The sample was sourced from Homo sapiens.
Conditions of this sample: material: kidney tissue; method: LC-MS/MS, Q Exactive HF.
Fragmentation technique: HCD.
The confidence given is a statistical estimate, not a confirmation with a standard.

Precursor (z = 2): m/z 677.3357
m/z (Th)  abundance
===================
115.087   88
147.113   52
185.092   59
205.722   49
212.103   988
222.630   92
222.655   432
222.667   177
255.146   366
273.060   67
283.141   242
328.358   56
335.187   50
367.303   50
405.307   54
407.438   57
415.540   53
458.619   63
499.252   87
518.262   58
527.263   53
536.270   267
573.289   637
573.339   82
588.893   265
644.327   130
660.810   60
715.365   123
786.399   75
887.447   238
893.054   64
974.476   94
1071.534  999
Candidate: GGPAPSTAAAPAEEK (confidence 99%)
PTMs: none; Theoretical neutral mass: 1352.6572 Da; Share of listed intensity explained: 71%; Bond coverage: 9 of 14; Species: Homo sapiens; Residues whose order the peaks leave open: G1-P3, P11-E14
Ion assignments:
147.113	y1
185.092	int(PS)
212.103	b3
255.146	a4
283.141	b4
499.252	int(PSTAAA)
527.263	y11-H2O^2
536.270	y11^2
573.289	y5
644.327	y6
715.365	y7
786.399	y8
887.447	y9
974.476	y10
1071.534	y11